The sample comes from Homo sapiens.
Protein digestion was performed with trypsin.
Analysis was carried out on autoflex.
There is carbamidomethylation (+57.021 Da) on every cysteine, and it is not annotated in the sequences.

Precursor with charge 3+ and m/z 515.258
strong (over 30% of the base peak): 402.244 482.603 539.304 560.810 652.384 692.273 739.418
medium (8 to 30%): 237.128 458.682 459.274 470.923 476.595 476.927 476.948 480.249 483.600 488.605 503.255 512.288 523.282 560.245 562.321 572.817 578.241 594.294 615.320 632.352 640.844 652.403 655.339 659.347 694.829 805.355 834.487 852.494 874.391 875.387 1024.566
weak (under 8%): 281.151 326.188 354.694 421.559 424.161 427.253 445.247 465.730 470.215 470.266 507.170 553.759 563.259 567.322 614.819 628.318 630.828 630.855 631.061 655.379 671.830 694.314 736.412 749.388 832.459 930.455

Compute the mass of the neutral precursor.
Mass (neutral) 1542.752 Da, computed as (m/z − 1.00728) × 3.

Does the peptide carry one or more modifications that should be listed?
Yes; phosphorylation on S3.

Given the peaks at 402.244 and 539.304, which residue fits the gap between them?
Between the peaks lies a gap of 137.060, matching histidine (H), for which the residue mass is 137.059.

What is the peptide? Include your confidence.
{"KGS[+79.9663]APGNLSLHLNR": 0.99}

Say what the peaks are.
b4-H3PO4 = 326.188, y3 = 402.244, b4 = 424.161, b6-H3PO4 = 480.249, parent-H3PO4(3+) = 482.603, y9(2+) = 512.288, y4 = 539.304, y10(2+) = 560.810, b11-NH3(2+) = 563.259, b6 = 578.241, b7-H3PO4 = 594.294, b12(2+) = 628.318, y12-H3PO4(2+) = 630.855, y5 = 652.384, y13-H3PO4(2+) = 659.347, b7 = 692.273, y6 = 739.418, b8 = 805.355, y7-H2O = 834.487, y7 = 852.494, b9-H2O = 874.391

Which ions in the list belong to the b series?
b4, b6, b7, b8 and b12.

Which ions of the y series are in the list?
y3, y4, y5, y6, y7, y9 and y10.